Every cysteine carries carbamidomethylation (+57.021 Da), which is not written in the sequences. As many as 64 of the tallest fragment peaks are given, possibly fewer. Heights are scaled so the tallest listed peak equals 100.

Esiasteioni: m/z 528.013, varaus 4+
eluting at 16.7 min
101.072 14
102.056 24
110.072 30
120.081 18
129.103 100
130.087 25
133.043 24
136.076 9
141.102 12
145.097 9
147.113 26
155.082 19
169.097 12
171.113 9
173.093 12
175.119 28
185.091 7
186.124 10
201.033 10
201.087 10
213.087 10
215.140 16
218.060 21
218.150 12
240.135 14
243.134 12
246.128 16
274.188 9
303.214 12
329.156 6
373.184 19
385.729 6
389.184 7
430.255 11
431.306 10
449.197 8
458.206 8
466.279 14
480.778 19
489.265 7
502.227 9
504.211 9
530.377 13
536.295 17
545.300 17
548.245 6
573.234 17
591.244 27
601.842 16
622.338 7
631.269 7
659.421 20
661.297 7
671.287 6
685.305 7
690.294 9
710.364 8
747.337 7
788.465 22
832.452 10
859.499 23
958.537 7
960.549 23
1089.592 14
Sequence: KMEDSVGCLETAEEVKRK
Reliability: very strong, 99%
Lower-ranked matches: none found
Modified residues: only the fixed ones
Peak assignments: 102.056 -> E immonium, 129.103 -> y1-H2O, 130.087 -> y1-NH3, 133.043 -> C(cam) immonium, 147.113 -> y1, 303.214 -> y2, 385.729 -> y6-H2O 2+, 389.184 -> b3, 430.255 -> y7 2+, 431.306 -> y3, 480.778 -> y8 2+, 504.211 -> b4, 530.377 -> y4, 536.295 -> y9-H2O 2+, 545.300 -> y9 2+, 573.234 -> b5-H2O, 591.244 -> b5, 601.842 -> y10 2+, 659.421 -> y5, 661.297 -> b12 2+, 710.364 -> y12 2+, 747.337 -> b7, 788.465 -> y6, 859.499 -> y7, 960.549 -> y8, 1089.592 -> y9

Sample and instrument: The biological material was derived from Homo sapiens. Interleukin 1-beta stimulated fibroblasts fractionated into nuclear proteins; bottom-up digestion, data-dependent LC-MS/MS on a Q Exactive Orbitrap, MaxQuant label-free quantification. Conditions of this sample: material: fibroblast cells; treatment: interleukin 1-beta; extract: nuclear protein fraction; method: data-dependent LC-MS/MS, Q Exactive, label-free. Protease for the digest: trypsin. Fragmented using HCD.